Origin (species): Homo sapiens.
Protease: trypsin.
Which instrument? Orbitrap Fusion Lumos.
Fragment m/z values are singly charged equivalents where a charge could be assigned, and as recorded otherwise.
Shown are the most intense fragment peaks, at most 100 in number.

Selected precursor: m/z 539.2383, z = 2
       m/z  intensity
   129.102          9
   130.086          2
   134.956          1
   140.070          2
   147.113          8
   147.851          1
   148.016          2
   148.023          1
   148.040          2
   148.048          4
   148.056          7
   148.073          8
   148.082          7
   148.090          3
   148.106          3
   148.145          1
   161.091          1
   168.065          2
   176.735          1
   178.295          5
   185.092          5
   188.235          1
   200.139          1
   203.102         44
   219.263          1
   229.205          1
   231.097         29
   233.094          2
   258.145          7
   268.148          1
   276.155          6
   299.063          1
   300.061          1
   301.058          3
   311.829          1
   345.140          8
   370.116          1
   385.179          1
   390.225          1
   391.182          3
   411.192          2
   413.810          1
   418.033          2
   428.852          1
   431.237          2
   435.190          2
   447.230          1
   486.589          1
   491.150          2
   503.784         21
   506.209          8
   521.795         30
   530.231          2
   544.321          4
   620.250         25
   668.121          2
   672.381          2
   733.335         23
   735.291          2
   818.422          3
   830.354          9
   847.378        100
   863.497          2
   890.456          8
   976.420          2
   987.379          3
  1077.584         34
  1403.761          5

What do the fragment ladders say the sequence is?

Precursor (2+) at m/z 539.2383: neutral mass 1076.462 Da.

y series, reading in from the C-terminus, initial value water plus a proton (19.018):
y1 147.113: +128.095 = K
y2 276.155: +129.042 = E
y3 391.182: +115.027 = D
y4 506.209: +115.027 = D
y5 620.250: +114.041 = N
y6 733.335: +113.085 = L/I
y7 847.378: +114.043 = N
y8 976.420: +129.042 = E
From the final y ion to the whole peptide (MH+): 101.05 = T

b series, read from the N-terminus, starting from a proton (1.007):
b2 231.097: +230.090 = a gap consistent with E + T, or M + V
b3 345.140: +114.043 = N

Answer: the peptide is TENLNDDEK, with calculated mass 1076.462 Da. The masses do not tell L from I, so that choice is not read from the ladders.

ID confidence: firm, 99%
Annotation:
* 129.102 = y(1)-18
* 130.086 = y(1)-17
* 147.113 = y(1)
* 203.102 = a(2)
* 231.097 = b(2)
* 258.145 = y(2)-18
* 276.155 = y(2)
* 345.140 = b(3)
* 391.182 = y(3)
* 506.209 = y(4)
* 530.231 = p-18^2
* 620.250 = y(5)
* 733.335 = y(6)
* 830.354 = y(7)-17
* 847.378 = y(7)
* 976.420 = y(8)